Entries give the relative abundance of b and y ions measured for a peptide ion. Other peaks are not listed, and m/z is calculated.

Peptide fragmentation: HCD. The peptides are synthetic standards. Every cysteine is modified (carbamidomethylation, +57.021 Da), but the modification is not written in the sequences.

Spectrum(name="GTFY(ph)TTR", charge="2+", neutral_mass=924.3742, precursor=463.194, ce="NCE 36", peak_mz=[159.076, 175.119, 276.167, 377.214, 384.160, 620.244, 767.312], height=[9, 27, 14, 44, 16, 100, 61], ann=["b2", "y1", "y2", "y3", "y5^2+", "y4", "y5"])

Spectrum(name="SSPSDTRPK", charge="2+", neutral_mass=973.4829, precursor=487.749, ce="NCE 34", peak_mz=[147.113, 175.071, 244.166, 400.267, 400.717, 444.233, 501.314, 616.341, 703.373, 800.426], height=[3, 9, 4, 1, 100, 5, 25, 17, 41, 30], ann=["y1", "b2", "y2", "y3", "y7^2+", "y8^2+", "y4", "y5", "y6", "y7"])

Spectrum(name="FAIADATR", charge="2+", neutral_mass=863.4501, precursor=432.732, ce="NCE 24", peak_mz=[175.119, 219.113, 276.167, 323.680, 332.197, 347.204, 403.234, 462.231, 533.268, 646.352, 717.389], height=[2, 54, 2, 17, 11, 12, 2, 33, 97, 100, 27], ann=["y1", "b2", "y2", "y6^2+", "b3", "y3", "b4", "y4", "y5", "y6", "y7"])

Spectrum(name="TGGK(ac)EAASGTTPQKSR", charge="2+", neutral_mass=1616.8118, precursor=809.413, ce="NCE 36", peak_mz=[159.076, 175.119, 262.151, 386.203, 390.246, 515.246, 586.283, 615.357, 657.320, 701.868, 716.405, 730.379, 817.453, 874.474, 961.506, 1032.543, 1103.580, 1232.623], height=[3, 5, 18, 28, 5, 13, 6, 57, 4, 4, 16, 4, 12, 60, 99, 79, 100, 62], ann=["b2", "y1", "y2", "b4", "y3", "b5", "b6", "y5", "b7", "y13^2+", "y6", "y14^2+", "y7", "y8", "y9", "y10", "y11", "y12"])

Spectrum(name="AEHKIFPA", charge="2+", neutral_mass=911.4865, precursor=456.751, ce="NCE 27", peak_mz=[187.108, 201.087, 334.176, 338.146, 356.711, 363.700, 412.227, 421.232, 466.241, 575.355, 579.325, 712.414, 726.393], height=[100, 19, 10, 8, 61, 5, 24, 28, 13, 12, 28, 22, 57], ann=["y2", "b2", "y3", "b3", "y6^2+", "b6^2+", "b7^2+", "y7^2+", "b4", "y5", "b5", "y6", "b6"])

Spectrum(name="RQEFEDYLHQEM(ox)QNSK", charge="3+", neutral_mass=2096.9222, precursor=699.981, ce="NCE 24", peak_mz=[509.225, 609.781, 647.298, 673.810, 805.348, 880.383, 1081.495], height=[100, 100, 100, 50, 100, 50, 100], ann=["y8^2+", "b9^2+", "y10^2+", "b10^2+", "b6", "y7", "b8"])

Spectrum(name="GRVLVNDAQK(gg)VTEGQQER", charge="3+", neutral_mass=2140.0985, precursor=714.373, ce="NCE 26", peak_mz=[175.119, 304.162, 377.714, 413.233, 426.282, 432.220, 525.351, 560.279, 594.802, 598.331, 617.300, 647.865, 658.831, 694.350, 698.389, 746.343, 754.421, 762.910, 825.458, 847.390, 855.450, 946.459, 953.516, 984.001, 1188.597, 1195.654], height=[8, 4, 3, 4, 5, 7, 13, 3, 19, 32, 36, 30, 5, 9, 6, 28, 27, 12, 25, 100, 4, 53, 43, 4, 11, 4], ann=["y1", "y2", "b7^2+", "b8^2+", "b4", "y3", "b5", "y4", "y9^2+", "b10^2+", "y5", "b11^2+", "y10^2+", "y11^2+", "b12^2+", "y6", "b7", "b13^2+", "b8", "y7", "b15^2+", "y8", "b9", "b17^2+", "y9", "b10"])

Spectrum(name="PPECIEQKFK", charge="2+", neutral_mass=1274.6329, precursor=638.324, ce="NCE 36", peak_mz=[147.113, 195.113, 294.181, 324.155, 422.276, 484.186, 550.335, 565.271, 589.797, 597.270, 679.377, 726.313, 792.461, 854.371, 952.492, 982.466, 1081.535, 1178.587], height=[100, 11, 84, 20, 9, 32, 10, 12, 71, 39, 13, 53, 10, 40, 36, 47, 33, 32], ann=["y1", "b2", "y2", "b3", "y3", "b4", "y4", "b9^2+", "y9^2+", "b5", "y5", "b6", "y6", "b7", "y7", "b8", "y8", "y9"])

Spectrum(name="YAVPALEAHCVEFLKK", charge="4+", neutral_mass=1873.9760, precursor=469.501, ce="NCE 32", peak_mz=[147.113, 235.108, 275.208, 334.176, 354.192, 377.871, 388.292, 431.229, 462.255, 482.259, 502.266, 514.610, 530.784, 535.360, 547.632, 566.303, 630.824, 664.403, 687.366, 722.884, 763.471, 771.411, 923.502, 1060.561, 1131.598], height=[33, 100, 22, 9, 2, 2, 9, 2, 5, 10, 9, 81, 14, 16, 2, 22, 20, 14, 41, 43, 10, 28, 19, 7, 3], ann=["y1", "b2", "y2", "b3", "y8^3+", "y9^3+", "y3", "b4", "y7^2+", "y12^3+", "b5", "y13^3+", "y8^2+", "y4", "y14^3+", "y9^2+", "y10^2+", "y5", "y11^2+", "y12^2+", "y6", "y13^2+", "y7", "y8", "y9"])